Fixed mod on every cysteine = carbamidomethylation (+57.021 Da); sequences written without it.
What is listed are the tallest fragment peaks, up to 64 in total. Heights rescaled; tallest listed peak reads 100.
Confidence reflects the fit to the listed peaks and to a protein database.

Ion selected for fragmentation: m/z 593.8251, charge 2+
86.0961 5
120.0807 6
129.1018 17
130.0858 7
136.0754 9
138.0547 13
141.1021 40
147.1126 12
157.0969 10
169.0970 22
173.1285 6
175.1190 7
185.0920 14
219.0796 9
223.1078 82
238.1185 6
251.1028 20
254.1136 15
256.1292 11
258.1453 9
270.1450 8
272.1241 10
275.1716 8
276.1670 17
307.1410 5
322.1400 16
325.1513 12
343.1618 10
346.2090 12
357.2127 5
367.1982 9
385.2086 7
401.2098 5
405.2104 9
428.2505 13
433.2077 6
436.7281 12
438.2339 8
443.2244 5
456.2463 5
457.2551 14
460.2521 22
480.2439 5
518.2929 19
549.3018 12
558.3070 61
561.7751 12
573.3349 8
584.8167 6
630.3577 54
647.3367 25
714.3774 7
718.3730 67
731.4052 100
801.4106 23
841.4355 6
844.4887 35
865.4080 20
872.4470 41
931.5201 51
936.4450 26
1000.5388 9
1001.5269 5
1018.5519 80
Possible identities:
  APSSLTGLNAQK | 99%
Precursor mass error: +0.2 ppm
Source protein: HVA22-like protein (KIW84_050439, A0A9D4WJW5)
Precursor neutral mass: 1185.636 Da
Order not fixed by the main ion series: none
Ions assigned:
731.4052,y7
1018.5519,y10
558.3070,y11++
630.3577,y6
931.5201,y9
141.1021,a2
844.4887,y8
169.0970,b2
460.2521,y4
129.1018,y1-H2O
254.1136,int(PSS-H2O)
457.2551,y9-H2O++
185.0920,int(PS)
428.2505,a5
325.1513,b4-H2O
346.2090,y3
147.1126,y1
549.3018,y11-H2O++
256.1292,b3
157.0969,int(PS-CO)
343.1618,b4
272.1241,int(PSS)
258.1453,y2-NH3
1000.5388,y10-H2O
275.1716,y2
573.3349,y5
438.2339,b5-H2O
714.3774,y7-NH3
385.2086,int(PSSL)
130.0858,y1-NH3
841.4355,b9
238.1185,b3-H2O
584.8167,precursor-H2O++
443.2244,y4-NH3
456.2463,b5
1001.5269,y10-NH3
86.0961,Imm-L/I
Looks chimeric with: SYAM[+15.9949]AELETR (2+, m/z 593.77): y1 175.1190, b2 251.1028, y2 276.1670, b3 322.1400, y3 405.2104, y4 518.2929, y5 647.3367, y6 718.3730, y7 865.4080, y8 936.4450

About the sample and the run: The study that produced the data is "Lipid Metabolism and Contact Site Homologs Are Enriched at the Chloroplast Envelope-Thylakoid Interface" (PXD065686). Origin (species): Lathyrus oleraceus. The sample: material: chloroplast membrane fraction; extract: sucrose gradient membrane fraction, in-gel tryptic digest. Proteins were proteolysed with trypsin. Data acquired on Orbitrap Eclipse.